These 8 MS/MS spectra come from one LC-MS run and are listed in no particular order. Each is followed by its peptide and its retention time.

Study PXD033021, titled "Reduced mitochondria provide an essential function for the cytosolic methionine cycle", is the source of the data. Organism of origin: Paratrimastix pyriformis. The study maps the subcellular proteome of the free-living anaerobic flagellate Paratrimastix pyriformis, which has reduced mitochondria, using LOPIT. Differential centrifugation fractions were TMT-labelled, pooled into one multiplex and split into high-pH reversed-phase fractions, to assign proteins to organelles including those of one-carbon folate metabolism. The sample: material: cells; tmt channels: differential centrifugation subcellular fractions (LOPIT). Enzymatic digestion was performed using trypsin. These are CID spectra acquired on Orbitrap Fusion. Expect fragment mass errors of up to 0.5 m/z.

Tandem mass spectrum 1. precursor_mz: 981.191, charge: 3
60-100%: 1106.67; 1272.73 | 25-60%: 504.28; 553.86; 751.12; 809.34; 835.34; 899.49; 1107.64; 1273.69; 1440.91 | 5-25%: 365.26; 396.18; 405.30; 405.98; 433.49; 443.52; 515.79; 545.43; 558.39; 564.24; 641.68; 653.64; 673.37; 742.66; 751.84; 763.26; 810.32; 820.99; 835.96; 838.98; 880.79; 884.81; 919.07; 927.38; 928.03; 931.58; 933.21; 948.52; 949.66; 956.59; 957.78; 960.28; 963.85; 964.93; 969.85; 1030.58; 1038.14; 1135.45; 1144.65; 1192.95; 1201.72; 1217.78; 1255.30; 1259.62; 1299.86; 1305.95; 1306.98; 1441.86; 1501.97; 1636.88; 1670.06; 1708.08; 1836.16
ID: (tmt)-NVDDLLMGGGAPAPVAQPEAPAHAGK(tmt) - 0.99
Ion assignments:
| m/z | ion |
|---|---|
| 433.49 | y2 |
| 504.28 | y3 |
| 641.68 | y4 |
| 809.34 | y6 |
| 405.30 | y6(2+) |
| 880.79 | y7 |
| 1106.67 | y9 |
| 553.86 | y9(2+) |
| 1305.95 | y11 |
| 653.64 | y11(2+) |
| 1501.97 | y13 |
| 751.84 | y13(2+) |
| 1670.06 | y15 |
| 835.96 | y15(2+) |
| 928.03 | y18(2+) |
| 956.59 | y19(2+) |
| 1135.45 | y22(2+) |
| 1192.95 | y23(2+) |
| 1299.86 | y25(2+) |
| 443.52 | b2 |
| 558.39 | b3 |
| 673.37 | b4 |
| 1030.58 | b7 |
| 1144.65 | b9 |
| 1201.72 | b10 |
| 1272.73 | b11 |
| 1440.91 | b13 |
| 1636.88 | b15 |
| 1708.08 | b16 |
| 1836.16 | b17 |
| 1255.30 | b24(2+) |
| 1217.78 | y10-NH3 |
| 742.66 | y13-H2O(2+) |
| 899.49 | b6 or y17(2+) |
| 810.32 | y6+i |
| 1107.64 | y9+i |
| 1273.69 | b11+i |
| 1306.98 | y11+i |
| 1441.86 | b13+i |
RT: 108.7 min

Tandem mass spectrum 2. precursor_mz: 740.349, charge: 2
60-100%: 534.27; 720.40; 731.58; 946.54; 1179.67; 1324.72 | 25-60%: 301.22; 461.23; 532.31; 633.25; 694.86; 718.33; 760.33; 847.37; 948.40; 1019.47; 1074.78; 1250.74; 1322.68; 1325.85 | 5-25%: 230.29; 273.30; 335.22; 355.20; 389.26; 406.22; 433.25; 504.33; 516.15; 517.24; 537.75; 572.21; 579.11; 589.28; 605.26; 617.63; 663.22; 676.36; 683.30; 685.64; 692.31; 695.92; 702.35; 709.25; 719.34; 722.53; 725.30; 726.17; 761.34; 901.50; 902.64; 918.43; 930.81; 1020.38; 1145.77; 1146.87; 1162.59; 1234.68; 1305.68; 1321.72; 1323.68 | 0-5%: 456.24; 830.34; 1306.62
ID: (tmt)-AC(cam)ATSPEQC(cam)AR - 0.99
Ion assignments:
| m/z | ion |
|---|---|
| 406.22 | y3 |
| 534.27 | y4 |
| 663.22 | y5 |
| 760.33 | y6 |
| 847.37 | y7 |
| 948.40 | y8 |
| 1019.47 | y9 |
| 1179.67 | y10 |
| 301.22 | b1 |
| 461.23 | b2 |
| 532.31 | b3 |
| 633.25 | b4 |
| 720.40 | b5 |
| 946.54 | b7 |
| 1234.68 | b9 |
| 1305.68 | b10 |
| 389.26 | y3-NH3 |
| 517.24 | y4-NH3 |
| 830.34 | y7-NH3 |
| 1162.59 | y10-NH3 |
| 702.35 | b5-H2O |
| 273.30 | a1 |
| 433.25 | a2 |
| 504.33 | a3 |
| 605.26 | a4 |
| 731.58 | precursor-H2O(2+) |
| 761.34 | y6+i |
| 1020.38 | y9+i |
| 1306.62 | b10+i |
RT: 37.0 min

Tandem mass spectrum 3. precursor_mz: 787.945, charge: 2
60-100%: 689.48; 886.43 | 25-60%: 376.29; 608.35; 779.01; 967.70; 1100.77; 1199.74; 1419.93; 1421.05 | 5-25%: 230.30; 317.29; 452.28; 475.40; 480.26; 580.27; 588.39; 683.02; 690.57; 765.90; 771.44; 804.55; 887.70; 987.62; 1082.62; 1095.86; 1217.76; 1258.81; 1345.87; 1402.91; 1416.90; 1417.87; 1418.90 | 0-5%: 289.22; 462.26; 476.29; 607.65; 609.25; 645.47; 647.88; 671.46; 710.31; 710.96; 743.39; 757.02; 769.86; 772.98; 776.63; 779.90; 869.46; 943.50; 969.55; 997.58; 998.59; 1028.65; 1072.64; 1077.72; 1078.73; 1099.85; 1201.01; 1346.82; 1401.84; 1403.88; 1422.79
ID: (tmt)-SYQYDTLVK(tmt) - 0.99
Ion assignments:
| m/z | ion |
|---|---|
| 376.29 | y1 |
| 475.40 | y2 |
| 588.39 | y3 |
| 689.48 | y4 |
| 804.55 | y5 |
| 967.70 | y6 |
| 1095.86 | y7 |
| 1258.81 | y8 |
| 317.29 | b1 |
| 480.26 | b2 |
| 608.35 | b3 |
| 771.44 | b4 |
| 886.43 | b5 |
| 987.62 | b6 |
| 1100.77 | b7 |
| 1199.74 | b8 |
| 671.46 | y4-H2O |
| 1077.72 | y7-H2O |
| 1078.73 | y7-NH3 |
| 462.26 | b2-H2O |
| 869.46 | b5-NH3 |
| 969.55 | b6-H2O |
| 1082.62 | b7-H2O |
| 289.22 | a1 |
| 452.28 | a2 |
| 580.27 | a3 |
| 743.39 | a4 |
| 1072.64 | a7 |
| 779.01 | precursor-H2O(2+) |
| 476.29 | y2+i |
| 609.25 | b3+i |
| 690.57 | y4+i |
RT: 88.2 min

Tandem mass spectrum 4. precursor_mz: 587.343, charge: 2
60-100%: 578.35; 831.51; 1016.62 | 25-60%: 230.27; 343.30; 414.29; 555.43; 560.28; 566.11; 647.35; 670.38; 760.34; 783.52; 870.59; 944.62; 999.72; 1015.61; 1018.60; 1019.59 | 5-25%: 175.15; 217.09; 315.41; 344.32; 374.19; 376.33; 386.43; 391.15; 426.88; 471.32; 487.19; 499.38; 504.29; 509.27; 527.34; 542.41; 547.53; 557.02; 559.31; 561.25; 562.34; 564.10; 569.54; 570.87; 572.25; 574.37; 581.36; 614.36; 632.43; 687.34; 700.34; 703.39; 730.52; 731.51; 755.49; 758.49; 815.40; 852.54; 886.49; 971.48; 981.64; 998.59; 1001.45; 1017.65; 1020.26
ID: (tmt)-LAGAQLSER - 0.99
Ion assignments:
| m/z | ion |
|---|---|
| 175.15 | y1 |
| 391.15 | y3 |
| 504.29 | y4 |
| 632.43 | y5 |
| 703.39 | y6 |
| 760.34 | y7 |
| 831.51 | y8 |
| 343.30 | b1 |
| 414.29 | b2 |
| 471.32 | b3 |
| 542.41 | b4 |
| 670.38 | b5 |
| 783.52 | b6 |
| 870.59 | b7 |
| 999.72 | b8 |
| 374.19 | y3-NH3 |
| 487.19 | y4-NH3 |
| 614.36 | y5-H2O |
| 852.54 | b7-H2O |
| 981.64 | b8-H2O |
| 315.41 | a1 |
| 386.43 | a2 |
| 755.49 | a6 |
| 578.35 | precursor-H2O(2+) |
RT: 62.7 min

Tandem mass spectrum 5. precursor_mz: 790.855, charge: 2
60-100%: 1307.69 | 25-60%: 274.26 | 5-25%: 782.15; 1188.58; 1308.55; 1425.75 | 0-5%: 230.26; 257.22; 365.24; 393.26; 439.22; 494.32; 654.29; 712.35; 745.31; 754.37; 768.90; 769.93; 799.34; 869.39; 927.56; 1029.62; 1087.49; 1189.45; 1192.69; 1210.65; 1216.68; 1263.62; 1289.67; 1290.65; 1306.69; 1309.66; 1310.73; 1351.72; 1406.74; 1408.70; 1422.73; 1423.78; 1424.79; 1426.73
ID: (tmt)-YTC(cam)QSC(cam)YDVR - 0.99
Ion assignments:
| m/z | ion |
|---|---|
| 274.26 | y2 |
| 1087.49 | y8 |
| 1188.58 | y9 |
| 393.26 | b1 |
| 494.32 | b2 |
| 654.29 | b3 |
| 869.39 | b5 |
| 1029.62 | b6 |
| 1192.69 | b7 |
| 1307.69 | b8 |
| 1406.74 | b9 |
| 257.22 | y2-NH3 |
| 1289.67 | b8-H2O |
| 365.24 | a1 |
| 782.15 | precursor-H2O(2+) |
| 1189.45 | y9+i |
| 1308.55 | b8+i |
RT: 58.5 min

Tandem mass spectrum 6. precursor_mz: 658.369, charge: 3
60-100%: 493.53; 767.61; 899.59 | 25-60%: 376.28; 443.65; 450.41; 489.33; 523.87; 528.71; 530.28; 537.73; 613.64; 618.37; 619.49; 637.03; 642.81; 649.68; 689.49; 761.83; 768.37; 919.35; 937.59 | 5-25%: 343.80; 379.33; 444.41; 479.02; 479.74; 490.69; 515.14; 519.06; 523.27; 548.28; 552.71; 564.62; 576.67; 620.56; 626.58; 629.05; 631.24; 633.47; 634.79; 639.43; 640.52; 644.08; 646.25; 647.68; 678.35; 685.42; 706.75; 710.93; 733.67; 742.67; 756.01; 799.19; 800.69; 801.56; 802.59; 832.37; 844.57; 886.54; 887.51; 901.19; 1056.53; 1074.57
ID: (tmt)-DFWATSHPIAELK(tmt) - 0.99
Ion assignments:
| m/z | ion |
|---|---|
| 376.28 | y1 |
| 489.33 | y2 |
| 618.37 | y3 |
| 689.49 | y4 |
| 802.59 | y5 |
| 899.59 | y6 |
| 450.41 | y6(2+) |
| 519.06 | y7(2+) |
| 937.59 | b6 |
| 1074.57 | b7 |
| 537.73 | b7(2+) |
| 642.81 | b9(2+) |
| 1056.53 | b7-H2O |
| 678.35 | b3 or b10(2+) |
RT: 107.2 min

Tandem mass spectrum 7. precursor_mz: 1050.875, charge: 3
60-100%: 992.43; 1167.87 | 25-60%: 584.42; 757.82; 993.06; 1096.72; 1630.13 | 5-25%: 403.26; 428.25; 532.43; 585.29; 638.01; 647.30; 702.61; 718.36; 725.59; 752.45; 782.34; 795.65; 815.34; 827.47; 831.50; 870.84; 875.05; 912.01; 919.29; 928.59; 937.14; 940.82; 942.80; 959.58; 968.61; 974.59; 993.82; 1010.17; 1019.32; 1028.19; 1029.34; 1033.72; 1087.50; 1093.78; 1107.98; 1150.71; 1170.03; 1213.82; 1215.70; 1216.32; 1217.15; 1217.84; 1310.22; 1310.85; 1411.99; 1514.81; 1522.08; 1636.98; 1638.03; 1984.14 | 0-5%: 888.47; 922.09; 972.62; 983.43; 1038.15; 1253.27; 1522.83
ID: (tmt)-VVPVTGWQAPGTVDPAMQQQLADEEVR - 0.99
Ion assignments:
| m/z | ion |
|---|---|
| 403.26 | y3 |
| 532.43 | y4 |
| 647.30 | y5 |
| 718.36 | y6 |
| 831.50 | y7 |
| 959.58 | y8 |
| 1215.70 | y10 |
| 1514.81 | y13 |
| 757.82 | y13(2+) |
| 815.34 | y14(2+) |
| 1984.14 | y18 |
| 992.43 | y18(2+) |
| 1028.19 | y19(2+) |
| 1213.82 | y22(2+) |
| 1411.99 | y26(2+) |
| 428.25 | b2 |
| 725.59 | b5 |
| 1167.87 | b9 |
| 584.42 | b9(2+) |
| 1522.08 | b13 |
| 1636.98 | b14 |
| 1217.15 | b21(2+) |
| 1310.22 | b23(2+) |
| 1019.32 | y19-H2O(2+) |
| 1150.71 | b9-NH3 |
| 752.45 | b13-H2O(2+) |
| 968.61 | b7 or b17(2+) |
| 1096.72 | b8 or b19(2+) |
| 1638.03 | b14+i |
RT: 134.4 min

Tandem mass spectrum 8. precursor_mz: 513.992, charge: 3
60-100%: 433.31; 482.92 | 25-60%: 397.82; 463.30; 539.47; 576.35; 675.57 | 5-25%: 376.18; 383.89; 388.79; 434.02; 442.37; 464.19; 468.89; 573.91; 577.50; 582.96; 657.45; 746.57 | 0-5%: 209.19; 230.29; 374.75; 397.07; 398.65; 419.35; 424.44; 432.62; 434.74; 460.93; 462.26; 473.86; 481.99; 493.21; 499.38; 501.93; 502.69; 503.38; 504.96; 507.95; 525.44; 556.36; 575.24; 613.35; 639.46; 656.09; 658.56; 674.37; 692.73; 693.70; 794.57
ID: (tmt)-LNVTHAVISK(tmt) - 0.99
Ion assignments:
| m/z | ion |
|---|---|
| 376.18 | y1 |
| 463.30 | y2 |
| 576.35 | y3 |
| 675.57 | y4 |
| 746.57 | y5 |
| 442.37 | y6(2+) |
| 556.36 | b3 |
| 657.45 | b4 |
| 794.57 | b5 |
| 397.82 | b5(2+) |
| 433.31 | b6(2+) |
| 482.92 | b7(2+) |
| 539.47 | b8(2+) |
| 582.96 | b9(2+) |
| 639.46 | b4-H2O |
| 388.79 | b5-H2O(2+) |
| 573.91 | b9-H2O(2+) |
| 464.19 | y2+i |
| 577.50 | y3+i |
| 658.56 | b4+i |
RT: 77.9 min